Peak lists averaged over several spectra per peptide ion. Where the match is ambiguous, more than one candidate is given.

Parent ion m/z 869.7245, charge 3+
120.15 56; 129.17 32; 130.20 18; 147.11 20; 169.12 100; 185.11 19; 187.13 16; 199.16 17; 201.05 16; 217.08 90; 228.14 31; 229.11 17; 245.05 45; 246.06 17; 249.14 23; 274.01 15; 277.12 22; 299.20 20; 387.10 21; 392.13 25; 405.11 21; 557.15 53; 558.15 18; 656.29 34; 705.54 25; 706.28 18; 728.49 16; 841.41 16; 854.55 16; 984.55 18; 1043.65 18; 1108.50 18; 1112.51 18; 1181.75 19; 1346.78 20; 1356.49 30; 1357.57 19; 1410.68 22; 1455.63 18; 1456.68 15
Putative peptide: LMFEDEC(cam)ILVDEQ(deam)DNVVGHESK [moderate]; LMFEDEC(cam)ILVDEQDN(deam)VVGHESK [very low]
Same sequence; the site is what is uncertain.
Explained peaks (first sequence):
120.15  Imm-F
129.17  y1-H2O
147.11  y1
217.08  a2
245.05  b2
392.13  b3
557.15  y5
558.15  y5 isotope
656.29  y6
984.55  y9
1108.50  y19++
1181.75  y20++

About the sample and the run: Species sampled: Zea mays. Peptides were fragmented with HCD. Fragment tolerance: 0.5 m/z.